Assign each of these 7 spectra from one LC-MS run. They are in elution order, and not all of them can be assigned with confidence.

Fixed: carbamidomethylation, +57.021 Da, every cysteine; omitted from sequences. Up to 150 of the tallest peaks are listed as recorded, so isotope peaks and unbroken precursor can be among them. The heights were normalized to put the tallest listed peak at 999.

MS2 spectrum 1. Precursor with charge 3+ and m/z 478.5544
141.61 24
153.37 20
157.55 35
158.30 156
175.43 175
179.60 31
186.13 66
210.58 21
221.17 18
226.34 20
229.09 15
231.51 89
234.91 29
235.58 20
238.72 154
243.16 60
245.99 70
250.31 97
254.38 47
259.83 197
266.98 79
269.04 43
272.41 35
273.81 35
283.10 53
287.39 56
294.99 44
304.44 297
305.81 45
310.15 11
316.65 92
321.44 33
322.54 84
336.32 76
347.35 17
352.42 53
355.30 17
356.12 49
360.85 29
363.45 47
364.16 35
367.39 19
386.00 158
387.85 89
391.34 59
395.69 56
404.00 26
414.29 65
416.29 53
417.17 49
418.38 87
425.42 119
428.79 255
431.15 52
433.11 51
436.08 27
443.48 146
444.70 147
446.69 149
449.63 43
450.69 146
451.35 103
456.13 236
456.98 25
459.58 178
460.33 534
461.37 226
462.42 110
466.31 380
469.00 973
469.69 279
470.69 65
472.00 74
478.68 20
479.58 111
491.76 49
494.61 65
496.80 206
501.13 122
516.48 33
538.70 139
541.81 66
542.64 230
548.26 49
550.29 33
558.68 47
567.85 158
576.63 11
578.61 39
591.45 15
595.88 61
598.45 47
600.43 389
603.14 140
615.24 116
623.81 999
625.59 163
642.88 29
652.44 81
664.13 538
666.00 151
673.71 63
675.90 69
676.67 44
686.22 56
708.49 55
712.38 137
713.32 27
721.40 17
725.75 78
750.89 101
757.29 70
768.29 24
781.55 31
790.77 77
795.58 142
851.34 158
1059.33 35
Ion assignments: no ion series assigned
Leading candidate: no peptide assigned

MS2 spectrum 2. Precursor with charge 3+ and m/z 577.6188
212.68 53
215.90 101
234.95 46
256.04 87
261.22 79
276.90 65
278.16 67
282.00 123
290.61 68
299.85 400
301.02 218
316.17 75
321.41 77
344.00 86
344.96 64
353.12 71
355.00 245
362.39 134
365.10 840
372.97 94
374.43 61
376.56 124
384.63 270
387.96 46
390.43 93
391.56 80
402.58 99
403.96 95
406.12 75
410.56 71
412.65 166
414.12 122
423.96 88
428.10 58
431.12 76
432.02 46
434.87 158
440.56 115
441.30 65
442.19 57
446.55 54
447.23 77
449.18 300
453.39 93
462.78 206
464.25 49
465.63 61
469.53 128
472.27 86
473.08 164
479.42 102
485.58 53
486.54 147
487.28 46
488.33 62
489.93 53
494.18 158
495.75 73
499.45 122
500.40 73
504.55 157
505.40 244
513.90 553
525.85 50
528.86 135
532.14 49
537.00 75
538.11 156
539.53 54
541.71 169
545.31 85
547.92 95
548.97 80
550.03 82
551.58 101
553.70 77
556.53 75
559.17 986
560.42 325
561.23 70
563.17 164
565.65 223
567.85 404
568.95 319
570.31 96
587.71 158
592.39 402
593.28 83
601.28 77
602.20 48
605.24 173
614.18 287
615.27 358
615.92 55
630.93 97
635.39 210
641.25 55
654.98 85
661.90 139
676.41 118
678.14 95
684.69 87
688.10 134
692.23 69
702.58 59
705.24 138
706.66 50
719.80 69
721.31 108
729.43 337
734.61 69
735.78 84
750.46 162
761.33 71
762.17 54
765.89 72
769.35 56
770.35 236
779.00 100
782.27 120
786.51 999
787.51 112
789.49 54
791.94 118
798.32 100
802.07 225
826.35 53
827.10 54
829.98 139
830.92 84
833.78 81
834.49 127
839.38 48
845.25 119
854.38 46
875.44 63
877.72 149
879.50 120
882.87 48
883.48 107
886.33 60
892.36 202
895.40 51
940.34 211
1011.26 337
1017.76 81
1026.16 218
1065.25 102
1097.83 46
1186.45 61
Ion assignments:
505.40,y4
592.39,y5
834.49,y7
453.39,y8 2+
802.07,y14 2+
414.12,b7 2+
449.18,b8 2+
513.90,b9 2+
570.31,b10 2+
614.18,b11 2+
735.78,b13 2+
779.00,b14 2+
487.28,y4-H2O
593.28,y5 iso1
Leading candidate: KPIM[+15.9949]PNEAELSENSR (prob. 85%)

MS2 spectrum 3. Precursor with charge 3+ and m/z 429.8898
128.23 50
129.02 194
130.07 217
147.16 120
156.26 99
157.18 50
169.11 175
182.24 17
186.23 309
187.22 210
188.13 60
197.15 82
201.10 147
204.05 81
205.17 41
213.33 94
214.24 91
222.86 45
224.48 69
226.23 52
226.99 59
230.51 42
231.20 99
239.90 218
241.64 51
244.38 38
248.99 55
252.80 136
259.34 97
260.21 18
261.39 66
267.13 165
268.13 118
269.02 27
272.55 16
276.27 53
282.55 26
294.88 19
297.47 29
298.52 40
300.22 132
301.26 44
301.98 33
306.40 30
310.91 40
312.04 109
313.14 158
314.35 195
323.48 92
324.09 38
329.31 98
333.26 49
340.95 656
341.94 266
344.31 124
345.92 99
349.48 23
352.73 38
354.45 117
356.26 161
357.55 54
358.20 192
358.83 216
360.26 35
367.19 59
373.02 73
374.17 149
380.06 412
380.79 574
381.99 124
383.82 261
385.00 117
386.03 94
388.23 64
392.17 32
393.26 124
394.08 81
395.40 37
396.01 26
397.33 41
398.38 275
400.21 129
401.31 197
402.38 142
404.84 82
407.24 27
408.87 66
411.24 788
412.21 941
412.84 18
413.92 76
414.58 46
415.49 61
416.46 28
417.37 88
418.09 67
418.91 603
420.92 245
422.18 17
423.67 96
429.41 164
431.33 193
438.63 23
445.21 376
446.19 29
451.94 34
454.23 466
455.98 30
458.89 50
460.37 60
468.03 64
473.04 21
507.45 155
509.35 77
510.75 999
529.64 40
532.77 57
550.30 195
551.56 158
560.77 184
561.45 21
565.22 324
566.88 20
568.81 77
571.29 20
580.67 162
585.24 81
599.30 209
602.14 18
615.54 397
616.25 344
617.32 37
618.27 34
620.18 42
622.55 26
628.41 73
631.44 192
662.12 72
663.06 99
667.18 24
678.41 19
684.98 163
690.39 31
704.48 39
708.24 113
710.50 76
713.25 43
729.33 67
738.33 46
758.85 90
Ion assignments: no ion series assigned
Leading candidate: unassigned

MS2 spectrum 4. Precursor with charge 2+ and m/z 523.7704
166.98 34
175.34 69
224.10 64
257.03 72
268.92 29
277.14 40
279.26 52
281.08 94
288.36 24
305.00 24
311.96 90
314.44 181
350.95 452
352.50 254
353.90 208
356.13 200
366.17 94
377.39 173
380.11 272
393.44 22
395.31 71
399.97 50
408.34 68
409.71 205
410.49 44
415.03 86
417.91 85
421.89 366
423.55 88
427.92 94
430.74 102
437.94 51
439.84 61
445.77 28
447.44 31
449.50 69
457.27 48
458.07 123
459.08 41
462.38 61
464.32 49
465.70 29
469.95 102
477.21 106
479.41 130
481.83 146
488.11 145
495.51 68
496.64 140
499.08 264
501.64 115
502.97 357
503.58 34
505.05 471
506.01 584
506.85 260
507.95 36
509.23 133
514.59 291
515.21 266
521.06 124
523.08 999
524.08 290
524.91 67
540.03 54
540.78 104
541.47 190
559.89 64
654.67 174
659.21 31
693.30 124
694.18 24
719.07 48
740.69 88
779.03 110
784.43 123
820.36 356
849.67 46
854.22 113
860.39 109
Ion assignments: no ion series assigned
Leading candidate: none found

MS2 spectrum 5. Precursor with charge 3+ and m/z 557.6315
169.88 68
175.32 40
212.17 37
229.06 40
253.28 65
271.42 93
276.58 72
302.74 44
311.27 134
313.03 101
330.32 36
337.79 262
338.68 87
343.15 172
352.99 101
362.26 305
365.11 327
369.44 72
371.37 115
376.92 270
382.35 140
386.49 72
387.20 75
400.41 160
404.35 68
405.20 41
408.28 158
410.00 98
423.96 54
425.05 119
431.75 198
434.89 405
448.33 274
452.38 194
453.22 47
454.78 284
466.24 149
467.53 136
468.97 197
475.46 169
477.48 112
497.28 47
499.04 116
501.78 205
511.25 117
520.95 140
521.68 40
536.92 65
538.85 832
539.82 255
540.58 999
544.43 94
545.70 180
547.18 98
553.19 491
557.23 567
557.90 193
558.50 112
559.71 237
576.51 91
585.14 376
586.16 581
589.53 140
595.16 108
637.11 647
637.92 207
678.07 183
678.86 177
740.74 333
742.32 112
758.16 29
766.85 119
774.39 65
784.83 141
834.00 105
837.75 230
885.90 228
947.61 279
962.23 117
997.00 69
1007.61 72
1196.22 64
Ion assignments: no ion series assigned
Leading candidate: none found

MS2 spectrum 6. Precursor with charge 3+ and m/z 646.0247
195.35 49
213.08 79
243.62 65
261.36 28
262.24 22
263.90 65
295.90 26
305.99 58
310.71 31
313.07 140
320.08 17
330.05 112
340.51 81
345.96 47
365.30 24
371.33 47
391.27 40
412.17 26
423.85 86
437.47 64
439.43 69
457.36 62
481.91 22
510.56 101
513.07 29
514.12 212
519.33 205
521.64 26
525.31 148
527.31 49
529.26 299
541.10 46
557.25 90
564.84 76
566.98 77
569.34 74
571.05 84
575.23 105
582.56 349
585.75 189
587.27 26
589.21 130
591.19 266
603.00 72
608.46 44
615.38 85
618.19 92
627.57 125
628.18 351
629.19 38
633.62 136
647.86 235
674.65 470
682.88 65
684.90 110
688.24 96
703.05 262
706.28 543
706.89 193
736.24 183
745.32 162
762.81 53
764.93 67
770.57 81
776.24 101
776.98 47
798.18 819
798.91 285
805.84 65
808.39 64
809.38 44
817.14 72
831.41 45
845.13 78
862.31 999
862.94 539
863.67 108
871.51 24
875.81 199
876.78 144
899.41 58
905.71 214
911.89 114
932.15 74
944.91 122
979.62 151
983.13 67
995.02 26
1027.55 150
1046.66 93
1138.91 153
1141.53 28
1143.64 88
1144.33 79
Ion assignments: no ion series assigned
Leading candidate: unassigned

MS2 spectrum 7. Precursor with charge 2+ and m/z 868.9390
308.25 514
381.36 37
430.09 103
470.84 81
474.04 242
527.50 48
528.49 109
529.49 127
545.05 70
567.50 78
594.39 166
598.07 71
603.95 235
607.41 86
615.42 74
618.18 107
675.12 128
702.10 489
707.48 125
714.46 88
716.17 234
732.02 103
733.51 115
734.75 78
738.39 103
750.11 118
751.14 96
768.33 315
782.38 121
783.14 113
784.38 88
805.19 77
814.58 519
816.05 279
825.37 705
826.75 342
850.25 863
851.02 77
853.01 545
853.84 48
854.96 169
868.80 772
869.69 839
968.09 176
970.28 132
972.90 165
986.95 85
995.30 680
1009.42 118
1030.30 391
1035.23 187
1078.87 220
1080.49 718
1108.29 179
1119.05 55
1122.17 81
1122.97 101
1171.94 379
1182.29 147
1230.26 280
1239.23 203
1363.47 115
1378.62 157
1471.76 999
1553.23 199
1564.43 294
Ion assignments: no ion series assigned
Leading candidate: no reliable match

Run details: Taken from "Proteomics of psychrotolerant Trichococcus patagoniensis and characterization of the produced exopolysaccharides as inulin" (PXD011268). In terms of species, the sample is from Trichococcus patagoniensis. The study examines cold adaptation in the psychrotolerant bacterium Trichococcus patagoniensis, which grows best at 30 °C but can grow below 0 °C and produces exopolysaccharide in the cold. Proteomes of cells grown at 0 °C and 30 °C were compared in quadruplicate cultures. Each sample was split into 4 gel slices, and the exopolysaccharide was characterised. Recorded for this sample: strain: DSM 18806T; material: cells; treatment: growth at 0 °C; extract: French press lysate, in-gel tryptic digest; fraction: gel slice c. Proteins were subjected to digestion with trypsin. Note that the data were acquired on LTQ Orbitrap with CID fragmentation. The fragment scans are low resolution (about ±0.5 m/z).